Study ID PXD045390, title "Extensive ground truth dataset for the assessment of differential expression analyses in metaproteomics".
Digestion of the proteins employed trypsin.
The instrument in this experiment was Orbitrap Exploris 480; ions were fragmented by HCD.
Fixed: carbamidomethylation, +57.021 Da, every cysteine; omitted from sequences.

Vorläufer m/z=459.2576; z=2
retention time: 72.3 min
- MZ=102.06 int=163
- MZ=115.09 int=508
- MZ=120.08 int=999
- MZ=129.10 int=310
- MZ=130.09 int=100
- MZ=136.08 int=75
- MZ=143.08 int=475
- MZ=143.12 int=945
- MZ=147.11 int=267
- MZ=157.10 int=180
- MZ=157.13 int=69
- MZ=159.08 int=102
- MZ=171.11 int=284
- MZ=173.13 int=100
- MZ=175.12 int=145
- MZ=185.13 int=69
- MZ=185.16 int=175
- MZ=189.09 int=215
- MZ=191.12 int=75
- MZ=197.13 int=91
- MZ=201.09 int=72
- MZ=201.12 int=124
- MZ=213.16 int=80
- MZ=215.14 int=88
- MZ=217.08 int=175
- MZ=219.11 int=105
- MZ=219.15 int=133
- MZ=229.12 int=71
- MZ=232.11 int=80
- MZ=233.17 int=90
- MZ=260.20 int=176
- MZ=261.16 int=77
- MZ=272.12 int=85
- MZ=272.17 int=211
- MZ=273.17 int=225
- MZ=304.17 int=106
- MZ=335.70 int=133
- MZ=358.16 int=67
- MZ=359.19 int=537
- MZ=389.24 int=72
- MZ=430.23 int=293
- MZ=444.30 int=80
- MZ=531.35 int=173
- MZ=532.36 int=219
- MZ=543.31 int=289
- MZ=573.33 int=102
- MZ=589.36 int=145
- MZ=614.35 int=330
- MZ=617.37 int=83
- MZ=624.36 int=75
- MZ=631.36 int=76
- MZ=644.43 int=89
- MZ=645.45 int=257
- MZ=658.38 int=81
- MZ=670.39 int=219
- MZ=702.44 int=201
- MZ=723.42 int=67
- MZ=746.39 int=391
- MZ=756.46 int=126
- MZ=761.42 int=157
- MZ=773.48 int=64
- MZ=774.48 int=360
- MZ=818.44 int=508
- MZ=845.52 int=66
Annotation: 147.11 is y1, 359.19 is y3, 430.23 is y4, 543.31 is y5, 614.35 is y6, 761.42 is y7, 818.44 is y8, 157.10 is b2, 304.17 is b3, 130.09 is y1-NH3, 129.10 is a2, 120.08 is imm(F)
Ranked matches:
  VGFALAPDK: 0.99
Chemical formula: C43H68N10O12
Intensity explained: 33%
Precursor neutral mass: 916.501 Da
Order taken from the database: P7-D8